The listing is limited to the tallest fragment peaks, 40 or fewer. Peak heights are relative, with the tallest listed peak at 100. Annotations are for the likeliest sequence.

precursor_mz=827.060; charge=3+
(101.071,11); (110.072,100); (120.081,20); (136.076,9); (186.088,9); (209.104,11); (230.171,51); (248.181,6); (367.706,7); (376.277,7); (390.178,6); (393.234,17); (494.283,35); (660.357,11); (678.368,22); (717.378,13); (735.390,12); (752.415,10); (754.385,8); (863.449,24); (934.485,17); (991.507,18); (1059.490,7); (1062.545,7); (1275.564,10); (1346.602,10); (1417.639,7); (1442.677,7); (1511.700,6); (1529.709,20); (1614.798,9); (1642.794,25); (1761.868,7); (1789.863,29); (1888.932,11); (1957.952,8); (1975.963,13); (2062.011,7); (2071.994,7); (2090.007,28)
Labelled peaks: {"imm H": 110.072, "tag ion": 230.171, "b2": 494.283, "b16": 1789.863, "b19": 2090.007, "b15": 1642.794, "b6": 863.449, "b4": 678.368, "imm F": 120.081, "b14": 1529.709, "b8": 991.507, "b1": 393.234, "b7": 934.485, "b18": 1975.963, "b5-18": 717.378, "b5": 735.390, "b17": 1888.932, "int(HA)": 209.104, "b4-18": 660.357, "imm Q": 101.071, "y11": 1275.564, "y12": 1346.602, "a15": 1614.798, "imm Y": 136.076, "int(GQ)": 186.088, "b18-18": 1957.952, "b13": 1442.677, "b19-18": 2071.994, "a16": 1761.868, "y13": 1417.639, "a19": 2062.011, "b9": 1062.545, "y3": 390.178, "b14-18": 1511.700}
Best match: [TMT6plex]-YTPSGQAGAAASESLFVSNHAY with a sodium ion in place of a proton (+21.982 Da) (unlocalised) (fairly high)

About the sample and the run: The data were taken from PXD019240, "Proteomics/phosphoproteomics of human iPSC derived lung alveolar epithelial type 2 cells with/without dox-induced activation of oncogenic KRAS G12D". The analysed material came from Homo sapiens. Recorded for this sample: strain: iPSC line with NKX2-1 GFP and SFTPC tdTomato reporters; material: iPSC-derived alveolar epithelial type 2 cells; genotype: doxycycline-inducible KRAS G12D in AAVS1; extract: whole proteome; tmt mix: doxycycline vs vehicle. Protease used: trypsin. Spectra were acquired on Q Exactive HF-X. Fragment peaks have been charge-reduced to 1+ wherever their charge could be determined.